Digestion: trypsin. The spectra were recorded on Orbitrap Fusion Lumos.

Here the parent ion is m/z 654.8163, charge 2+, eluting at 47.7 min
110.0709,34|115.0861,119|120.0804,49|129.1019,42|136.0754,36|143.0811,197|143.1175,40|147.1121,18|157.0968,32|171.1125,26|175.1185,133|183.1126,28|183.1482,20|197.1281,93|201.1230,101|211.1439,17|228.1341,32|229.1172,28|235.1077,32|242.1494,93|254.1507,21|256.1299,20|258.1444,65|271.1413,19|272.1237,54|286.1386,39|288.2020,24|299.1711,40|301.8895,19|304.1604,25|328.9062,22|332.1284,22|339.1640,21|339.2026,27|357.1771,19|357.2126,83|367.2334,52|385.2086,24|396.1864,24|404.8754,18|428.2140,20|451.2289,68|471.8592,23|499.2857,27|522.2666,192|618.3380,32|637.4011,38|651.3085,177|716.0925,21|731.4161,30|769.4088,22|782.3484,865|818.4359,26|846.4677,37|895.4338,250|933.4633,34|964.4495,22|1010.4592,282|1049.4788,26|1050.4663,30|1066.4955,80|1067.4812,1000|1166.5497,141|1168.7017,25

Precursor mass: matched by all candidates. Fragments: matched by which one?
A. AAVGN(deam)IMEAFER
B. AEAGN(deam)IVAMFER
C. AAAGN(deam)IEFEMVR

It is A, AAVGN(deam)IMEAFER. Ion types: b and y; matched: 13 for A, 4 for B and 4 for C.

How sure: 0.99
Marked peaks:
* 115.0861 = a2
* 120.0804 = imm F
* 129.1019 = int VG-CO
* 143.0811 = b2
* 143.1175 = int AV-CO
* 157.0968 = int VG
* 171.1125 = int AV
* 175.1185 = y1
* 201.1230 = int N(deam)I-CO
* 228.1341 = int AVG
* 229.1172 = int N(deam)I
* 242.1494 = b3
* 272.1237 = int VGN(deam)
* 286.1386 = int GN(deam)I
* 299.1711 = b4
* 304.1604 = y2
* 332.1284 = int MEA
* 385.2086 = int VGN(deam)I
* 396.1864 = b5-H2O
* 451.2289 = y3
* 522.2666 = y4
* 651.3085 = y5
* 782.3484 = y6
* 895.4338 = y7
* 1010.4592 = y8
* 1049.4788 = y9-H2O
* 1067.4812 = y9
* 1166.5497 = y10